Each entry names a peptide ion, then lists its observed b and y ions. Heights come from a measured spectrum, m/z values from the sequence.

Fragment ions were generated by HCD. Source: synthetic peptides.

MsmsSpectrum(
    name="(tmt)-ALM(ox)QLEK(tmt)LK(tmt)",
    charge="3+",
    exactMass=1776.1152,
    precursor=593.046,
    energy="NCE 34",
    ions={
    301.2073: (62, "b1"),
    376.2757: (70, "y1"),
    414.2914: (43, "b2"),
    423.8125: (100, "y3(2+)"),
    488.3338: (28, "y4(2+)"),
    489.3598: (36, "y2"),
    544.8758: (29, "y5(2+)"),
    561.3268: (18, "b3"),
    608.9051: (40, "y6(2+)"),
    644.8886: (31, "b7(2+)"),
    682.4228: (20, "y7(2+)"),
    689.3854: (17, "b4"),
    701.4306: (26, "b8(2+)"),
    738.9648: (37, "y8(2+)"),
    802.4694: (14, "b5"),
    846.6177: (11, "y3")
}
)

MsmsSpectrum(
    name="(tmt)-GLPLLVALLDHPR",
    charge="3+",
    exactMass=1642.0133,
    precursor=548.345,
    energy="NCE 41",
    ions={
    175.1190: (14, "y1"),
    205.1190: (2, "y3(2+)"),
    262.6324: (1, "y4(2+)"),
    272.1717: (21, "y2"),
    287.1917: (6, "b1"),
    319.1745: (2, "y5(2+)"),
    375.7165: (2, "y6(2+)"),
    400.2757: (65, "b2"),
    409.2306: (58, "y3"),
    411.2350: (1, "y7(2+)"),
    497.3285: (11, "b3"),
    524.2576: (13, "y4"),
    610.4125: (100, "b4"),
    637.3416: (22, "y5"),
    723.4966: (63, "b5"),
    750.4257: (18, "y6"),
    821.4628: (30, "y7"),
    822.5651: (4, "b6"),
    893.6022: (5, "b7"),
    920.5312: (12, "y8"),
    1033.6152: (2, "y9")
}
)

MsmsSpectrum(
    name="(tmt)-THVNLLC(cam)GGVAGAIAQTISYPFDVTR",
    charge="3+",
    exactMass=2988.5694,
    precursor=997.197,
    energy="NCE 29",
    ions={
    175.1190: (11, "y1"),
    276.1666: (6, "y2"),
    331.2179: (2, "b1"),
    341.1977: (14, "b4(2+)"),
    375.2350: (20, "y3"),
    397.7397: (26, "b5(2+)"),
    454.2818: (12, "b6(2+)"),
    468.2768: (7, "b2"),
    490.2620: (4, "y4"),
    534.2971: (18, "b7(2+)"),
    562.8078: (12, "b8(2+)"),
    567.3452: (13, "b3"),
    591.3185: (100, "b9(2+)"),
    637.3304: (3, "y5"),
    640.8528: (64, "b10(2+)"),
    676.3713: (50, "b11(2+)"),
    681.3881: (10, "b4"),
    704.8821: (87, "b12(2+)"),
    734.3832: (71, "y6"),
    740.4006: (72, "b13(2+)"),
    794.4722: (19, "b5"),
    796.9426: (23, "b14(2+)"),
    832.4612: (16, "b15(2+)"),
    896.4905: (10, "b16(2+)"),
    897.4465: (39, "y7"),
    907.5563: (39, "b6"),
    947.0143: (8, "b17(2+)"),
    984.4785: (75, "y8"),
    1047.0724: (2, "b19(2+)"),
    1067.5869: (11, "b7"),
    1097.5626: (41, "y9"),
    1098.5596: (23, "y21(2+)"),
    1124.6084: (6, "b8"),
    1181.6299: (17, "b9"),
    1198.6102: (44, "y10"),
    1280.6982: (19, "b10"),
    1326.6688: (36, "y11"),
    1351.7354: (16, "b11"),
    1397.7059: (60, "y12"),
    1408.7568: (8, "b12"),
    1479.7939: (16, "b13"),
    1510.7900: (19, "y13"),
    1581.8271: (3, "y14"),
    1592.8781: (10, "b14"),
    1638.8486: (13, "y15"),
    1663.9152: (6, "b15"),
    1709.8857: (9, "y16")
}
)

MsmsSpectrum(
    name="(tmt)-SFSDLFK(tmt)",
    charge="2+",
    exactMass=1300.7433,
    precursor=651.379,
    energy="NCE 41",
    ions={
    317.2022: (33, "b1"),
    376.2757: (38, "y1"),
    464.2707: (13, "b2"),
    523.3442: (26, "y2"),
    551.3027: (9, "b3"),
    636.4282: (34, "y3"),
    666.3297: (100, "b4"),
    751.4551: (10, "y4"),
    779.4137: (24, "b5"),
    838.4872: (10, "y5"),
    926.4821: (9, "b6"),
    985.5556: (7, "y6")
}
)

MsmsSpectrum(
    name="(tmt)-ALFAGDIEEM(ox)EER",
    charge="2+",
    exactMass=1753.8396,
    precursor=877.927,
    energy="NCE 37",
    ions={
    175.1190: (55, "y1"),
    301.2073: (90, "b1"),
    304.1616: (49, "y2"),
    414.2914: (68, "b2"),
    433.2041: (12, "y3"),
    561.3598: (54, "b3"),
    580.2396: (2, "y4"),
    632.3969: (21, "b4"),
    689.4184: (10, "b5"),
    709.2821: (3, "y5"),
    804.4453: (100, "b6"),
    917.5294: (24, "b7"),
    951.4088: (5, "y7"),
    1046.5720: (26, "b8"),
    1175.6146: (19, "b9"),
    1341.5627: (3, "y11"),
    1451.6925: (2, "b11")
}
)

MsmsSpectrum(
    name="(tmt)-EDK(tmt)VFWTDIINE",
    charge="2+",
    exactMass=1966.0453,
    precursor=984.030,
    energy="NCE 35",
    ions={
    262.1034: (4, "y2"),
    359.2128: (1, "b1"),
    474.2397: (8, "b2"),
    632.3605: (7, "b6(2+)"),
    682.8843: (4, "b7(2+)"),
    740.3978: (100, "b8(2+)"),
    796.9399: (18, "b9(2+)"),
    831.4976: (2, "b3"),
    853.4819: (5, "b10(2+)"),
    910.5034: (2, "b11(2+)"),
    930.5660: (3, "b4"),
    1077.6345: (3, "b5"),
    1479.7885: (2, "b8")
}
)

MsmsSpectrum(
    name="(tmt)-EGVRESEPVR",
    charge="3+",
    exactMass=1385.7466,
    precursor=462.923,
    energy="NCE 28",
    ions={
    175.1190: (63, "y1"),
    186.1237: (3, "y3(2+)"),
    336.2055: (19, "b4(2+)"),
    359.2128: (7, "b1"),
    371.2401: (47, "y3"),
    400.7268: (8, "b5(2+)"),
    416.2343: (8, "b2"),
    436.7329: (1, "y7(2+)"),
    444.2429: (9, "b6(2+)"),
    508.7641: (100, "b7(2+)"),
    514.7778: (21, "y9(2+)"),
    515.3027: (13, "b3"),
    557.2905: (23, "b8(2+)"),
    587.3148: (12, "y5"),
    606.8247: (78, "b9(2+)"),
    716.3574: (10, "y6")
}
)

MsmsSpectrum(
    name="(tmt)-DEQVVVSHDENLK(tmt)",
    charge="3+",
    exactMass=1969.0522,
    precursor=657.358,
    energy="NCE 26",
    ions={
    345.1971: (5, "b1"),
    376.2757: (51, "y1"),
    474.2397: (5, "b2"),
    489.3598: (24, "y2"),
    492.7692: (81, "y6(2+)"),
    536.2852: (82, "y7(2+)"),
    562.3009: (30, "b8(2+)"),
    585.8195: (29, "y8(2+)"),
    602.2983: (15, "b3"),
    603.4027: (40, "y3"),
    619.8144: (100, "b9(2+)"),
    635.3536: (10, "y9(2+)"),
    684.3356: (57, "b10(2+)"),
    701.3668: (41, "b4"),
    732.4453: (45, "y4"),
    741.3571: (35, "b11(2+)"),
    748.9172: (3, "y11(2+)"),
    797.8992: (25, "b12(2+)"),
    800.4351: (41, "b5"),
    813.4385: (4, "y12(2+)"),
    847.4723: (59, "y5"),
    899.5035: (33, "b6"),
    984.5312: (14, "y6"),
    986.5356: (30, "b7"),
    1071.5632: (19, "y7"),
    1170.6316: (7, "y8")
}
)

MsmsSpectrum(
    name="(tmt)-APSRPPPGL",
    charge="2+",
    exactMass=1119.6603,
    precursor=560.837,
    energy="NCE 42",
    ions={
    132.1019: (1, "y1"),
    189.1234: (1, "y2"),
    286.1761: (36, "y3"),
    301.2073: (96, "b1"),
    321.2003: (15, "b4(2+)"),
    369.7266: (6, "b5(2+)"),
    383.2289: (100, "y4"),
    398.2601: (3, "b2"),
    418.2530: (4, "b6(2+)"),
    466.7794: (2, "b7(2+)"),
    480.2816: (84, "y5"),
    485.2921: (16, "b3"),
    495.2901: (4, "b8(2+)"),
    636.3828: (2, "y6"),
    641.3932: (10, "b4"),
    723.4148: (2, "y7"),
    820.4676: (40, "y8")
}
)

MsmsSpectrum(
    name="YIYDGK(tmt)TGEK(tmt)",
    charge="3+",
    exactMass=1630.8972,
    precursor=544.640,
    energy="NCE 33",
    ions={
    277.1547: (12, "b2"),
    376.2757: (7, "y1"),
    505.3183: (3, "y2"),
    510.8263: (3, "y5(2+)"),
    539.3370: (33, "y6(2+)"),
    562.3398: (8, "y3"),
    596.8505: (31, "y7(2+)"),
    663.3875: (7, "y4"),
    678.3822: (100, "y8(2+)"),
    734.9242: (6, "y9(2+)")
}
)

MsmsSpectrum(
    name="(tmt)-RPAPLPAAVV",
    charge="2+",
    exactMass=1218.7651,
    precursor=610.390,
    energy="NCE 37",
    ions={
    118.0863: (2, "y1"),
    217.1547: (11, "y2"),
    382.7527: (15, "b5(2+)"),
    386.2713: (7, "b1"),
    431.2790: (28, "b6(2+)"),
    456.2816: (4, "y5"),
    466.7976: (85, "b7(2+)"),
    502.3161: (100, "b8(2+)"),
    551.8503: (20, "b9(2+)"),
    554.3612: (2, "b3"),
    651.4139: (1, "b4"),
    764.4980: (15, "b5"),
    932.5879: (7, "b7"),
    1003.6250: (18, "b8"),
    1102.6935: (1, "b9")
}
)